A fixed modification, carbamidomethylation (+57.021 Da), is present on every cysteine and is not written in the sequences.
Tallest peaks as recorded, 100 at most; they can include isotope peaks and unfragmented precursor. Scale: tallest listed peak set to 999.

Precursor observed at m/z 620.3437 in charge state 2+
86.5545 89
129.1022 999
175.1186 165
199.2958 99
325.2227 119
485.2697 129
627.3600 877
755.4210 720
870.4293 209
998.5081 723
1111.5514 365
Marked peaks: y1 175.1186; y5 627.3600; y6 755.4210; y7 870.4293; y8 998.5081; b4 485.2697
Putative peptide: KLQDQPNIQR (confidence 99%)
Share of listed intensity explained: 63%
Backbone bonds with an ion: 5 of 9
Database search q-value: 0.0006
Source protein: Pregnancy zone protein (Pzp, Q61838)
Position in protein: 1417-1426
Neutral mass: 1238.673 Da
Residues whose order the peaks leave open: K1-L2, P6-Q9

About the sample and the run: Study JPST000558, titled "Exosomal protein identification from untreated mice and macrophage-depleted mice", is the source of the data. Organism: Mus musculus. Sample conditions: material: plasma-derived exosomes; treatment: macrophage depletion. Digestion: trypsin. Instrument for these spectra: Q Exactive.